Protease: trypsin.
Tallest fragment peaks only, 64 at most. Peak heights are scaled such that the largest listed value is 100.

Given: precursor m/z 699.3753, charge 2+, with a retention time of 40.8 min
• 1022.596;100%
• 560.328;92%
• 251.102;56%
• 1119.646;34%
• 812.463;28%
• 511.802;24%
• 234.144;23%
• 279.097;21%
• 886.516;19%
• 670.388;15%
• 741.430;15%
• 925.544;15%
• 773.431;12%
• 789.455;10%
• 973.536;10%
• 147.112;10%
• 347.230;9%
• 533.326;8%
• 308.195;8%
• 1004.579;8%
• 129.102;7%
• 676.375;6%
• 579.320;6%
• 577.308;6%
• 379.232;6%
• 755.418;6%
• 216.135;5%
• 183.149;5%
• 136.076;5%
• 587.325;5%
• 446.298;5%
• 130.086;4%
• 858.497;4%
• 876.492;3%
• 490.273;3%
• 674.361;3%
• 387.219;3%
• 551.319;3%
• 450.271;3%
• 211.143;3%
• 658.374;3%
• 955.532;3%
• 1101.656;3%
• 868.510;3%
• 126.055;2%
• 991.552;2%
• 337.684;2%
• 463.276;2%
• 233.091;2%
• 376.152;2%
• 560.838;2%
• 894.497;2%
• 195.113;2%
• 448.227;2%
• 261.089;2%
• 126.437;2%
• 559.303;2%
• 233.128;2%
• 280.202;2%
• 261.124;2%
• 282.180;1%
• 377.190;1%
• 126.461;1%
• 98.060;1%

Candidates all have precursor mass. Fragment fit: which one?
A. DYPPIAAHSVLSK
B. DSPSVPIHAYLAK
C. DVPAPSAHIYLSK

The answer is A. Matches among the b and y ions: 16 for A, 1 for B and 3 for C.

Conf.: 0.99
Ion assignments:
- 1022.596: y10
- 560.328: y11(2+)
- 251.102: a2
- 1119.646: y11
- 812.463: y8
- 511.802: y10(2+)
- 234.144: y2
- 279.097: b2
- 670.388: y6
- 741.430: y7
- 925.544: y9
- 147.112: y1
- 347.230: y3
- 533.326: y5
- 308.195: int(PPI)
- 1004.579: y10-H2O
- 129.102: y1-H2O
- 577.308: int(PIAAHS)
- 379.232: int(PPIA)
- 216.135: y2-H2O
- 183.149: int(PI-CO)
- 136.076: imm. Y
- 587.325: int(PPIAAH)
- 446.298: y4
- 130.086: y1-NH3
- 490.273: int(PIAAH)
- 551.319: y11-H2O(2+)
- 450.271: int(PPIAA)
- 211.143: int(PI)
- 463.276: y9(2+)
- 376.152: b3
- 195.113: int(PP)
- 261.089: b2-H2O
- 233.128: int(YP-CO)
- 261.124: int(YP)
- 282.180: int(PIA)